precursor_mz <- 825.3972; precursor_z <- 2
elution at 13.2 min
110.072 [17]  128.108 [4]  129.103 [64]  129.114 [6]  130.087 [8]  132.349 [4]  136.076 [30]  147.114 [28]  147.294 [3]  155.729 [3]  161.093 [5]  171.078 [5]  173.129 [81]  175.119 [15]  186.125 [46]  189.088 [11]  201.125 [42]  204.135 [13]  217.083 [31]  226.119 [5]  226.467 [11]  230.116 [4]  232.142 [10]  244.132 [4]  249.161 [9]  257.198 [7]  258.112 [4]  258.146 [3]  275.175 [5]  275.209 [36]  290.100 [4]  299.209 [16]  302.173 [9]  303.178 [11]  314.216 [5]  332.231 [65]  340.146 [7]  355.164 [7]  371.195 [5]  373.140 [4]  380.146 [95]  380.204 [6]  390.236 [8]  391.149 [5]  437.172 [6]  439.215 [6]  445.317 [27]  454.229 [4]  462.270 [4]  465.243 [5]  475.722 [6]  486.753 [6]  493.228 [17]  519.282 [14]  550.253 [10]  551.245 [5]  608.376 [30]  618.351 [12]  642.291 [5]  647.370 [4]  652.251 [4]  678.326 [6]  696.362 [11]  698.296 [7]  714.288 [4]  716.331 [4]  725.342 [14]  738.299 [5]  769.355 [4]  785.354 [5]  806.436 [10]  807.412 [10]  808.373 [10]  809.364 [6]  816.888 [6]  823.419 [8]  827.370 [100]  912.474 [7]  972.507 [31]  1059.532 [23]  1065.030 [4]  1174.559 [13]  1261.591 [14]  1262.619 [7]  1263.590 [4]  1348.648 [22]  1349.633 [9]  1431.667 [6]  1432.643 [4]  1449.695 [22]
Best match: TVTSSDSPQEVEDKK [0.99]
Chemical formula: C67H112N18O30
Precursor mass error: +0.4 ppm
Explained intensity: 38%
Cleavages seen: 11 of 14
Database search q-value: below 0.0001
Observed mass: 1648.780 Da
Residues whose order the peaks leave open: T1-V2, P8-E10
Fragment annotation: 147.114 [y1 +K]; 275.209 [y2 +K]; 390.236 [y3 +D]; 519.282 [y4 +E]; 618.351 [y5 +V]; 972.507 [y8 +PQE]; 486.753 [y8 2+]; 1059.532 [y9 +S]; 1174.559 [y10 +D]; 1261.591 [y11 +S]; 1348.648 [y12 +S]; 1449.695 [y13 +T]; 725.342 [y13 2+]; 201.125 [b2 +TV]; 302.173 [b3 +T]; 129.103 [y1-H2O]; 130.087 [y1-NH3]; 257.198 [y2-H2O]; 1431.667 [y13-H2O]; 1432.643 [y13-NH3]; 716.331 [y13-H2O 2+]; 371.195 [b4-H2O]; 173.129 [a2]; 816.888 [precursor-NH3 2+]; 290.100 [int SSD]; 355.164 [int PQE]; 391.149 [int TSSD]; 454.229 [int PQEV]

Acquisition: Peptides were produced with trypsin as the protease. Peptides were fragmented with HCD.